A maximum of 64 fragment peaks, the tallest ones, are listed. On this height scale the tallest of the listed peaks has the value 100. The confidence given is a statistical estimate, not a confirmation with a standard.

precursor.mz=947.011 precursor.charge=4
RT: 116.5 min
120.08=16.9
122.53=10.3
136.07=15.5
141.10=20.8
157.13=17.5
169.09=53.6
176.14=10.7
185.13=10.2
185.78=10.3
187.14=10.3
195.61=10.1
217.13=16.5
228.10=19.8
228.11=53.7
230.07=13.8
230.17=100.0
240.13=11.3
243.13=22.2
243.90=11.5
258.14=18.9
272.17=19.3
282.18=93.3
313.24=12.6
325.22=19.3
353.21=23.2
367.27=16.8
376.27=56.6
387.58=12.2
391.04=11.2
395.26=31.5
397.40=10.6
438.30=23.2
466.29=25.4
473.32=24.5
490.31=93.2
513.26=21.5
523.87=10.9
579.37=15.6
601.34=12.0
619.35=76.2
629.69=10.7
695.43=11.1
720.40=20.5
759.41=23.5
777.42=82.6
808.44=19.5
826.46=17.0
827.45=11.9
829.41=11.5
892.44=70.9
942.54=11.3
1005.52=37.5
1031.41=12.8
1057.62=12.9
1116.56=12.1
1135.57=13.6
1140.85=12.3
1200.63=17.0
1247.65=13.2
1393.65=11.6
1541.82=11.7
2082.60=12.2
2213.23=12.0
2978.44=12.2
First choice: IAPALISSGISVVEQEK[TMT6plex]LDNLMLELDGTENK[TMT6plex]
How sure: 90%
Modified residues: a TMT 6/10/11-plex tag on K17 and a TMT 6/10/11-plex tag on K31 | Elemental formula: C160[13C]8H284N38[15N]2O55S | Theoretical neutral mass: 3784.0586 Da | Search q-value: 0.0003 | From protein: Gamma-enolase (Eno2, P17183) | Position in protein: 73-103
Ion assignments:
141.10	internal-AP-28
157.13	a2
169.09	internal-AP
185.13	b2
230.07	internal-DN
230.17	cleaved tag
240.13	internal-APA
243.13	internal-LE
258.14	internal-SGI
282.18	b3
325.22	a4
353.21	b4
376.27	y1
395.26	internal-PALI
438.30	a5
466.29	b5
490.31	y2
579.37	b6
601.34	y3-18
619.35	y3
720.40	y4
759.41	y5-18
777.42	y5
892.44	y6
1005.52	y7
1116.56	y8-18
1247.65	y9

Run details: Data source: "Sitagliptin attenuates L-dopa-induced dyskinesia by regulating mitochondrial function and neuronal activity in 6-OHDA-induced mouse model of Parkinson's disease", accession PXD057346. Organism(s): Mus musculus. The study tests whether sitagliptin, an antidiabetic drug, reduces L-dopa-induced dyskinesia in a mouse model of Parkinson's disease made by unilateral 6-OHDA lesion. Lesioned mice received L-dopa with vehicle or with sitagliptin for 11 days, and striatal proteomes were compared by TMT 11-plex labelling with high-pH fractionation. Sample conditions: run type: fraction series; material: striatum; mixed conditions: vehicle + L-dopa and sitagliptin + L-dopa; fraction: fraction 07. Protease used: trypsin. Fragmentation was carried out by HCD, with Orbitrap Exploris 240 as the instrument.